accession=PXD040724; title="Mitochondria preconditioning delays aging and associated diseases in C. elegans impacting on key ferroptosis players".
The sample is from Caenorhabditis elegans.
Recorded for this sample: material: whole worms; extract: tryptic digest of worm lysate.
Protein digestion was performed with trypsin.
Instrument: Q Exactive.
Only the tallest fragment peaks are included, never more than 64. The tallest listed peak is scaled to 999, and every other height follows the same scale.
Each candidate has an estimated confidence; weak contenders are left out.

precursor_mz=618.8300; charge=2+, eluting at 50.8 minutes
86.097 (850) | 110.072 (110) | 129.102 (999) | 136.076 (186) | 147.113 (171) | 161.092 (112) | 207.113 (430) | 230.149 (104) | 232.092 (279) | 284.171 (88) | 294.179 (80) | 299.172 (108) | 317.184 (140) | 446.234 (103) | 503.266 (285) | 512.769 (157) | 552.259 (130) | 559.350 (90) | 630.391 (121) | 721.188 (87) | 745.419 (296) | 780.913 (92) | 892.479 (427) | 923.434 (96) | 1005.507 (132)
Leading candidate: SGSIFDAANVKK
Chance of being right: 0.99
Formula: C54H89N15O18
Cleavages seen: 6 of 11
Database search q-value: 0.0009
From protein: Nuclear Pore complex Protein (npp-9, Q86G90)
Position in protein: 691-702
Organism: Caenorhabditis elegans
Measured neutral mass: 1235.645 Da
Residues the ladder does not order: S1-S3, A8-K11
Marked peaks: 147.113 [y1], 559.350 [y5], 630.391 [y6], 745.419 [y7], 892.479 [y8], 232.092 [b3], 129.102 [y1-H2O], 86.097 [L/I immonium]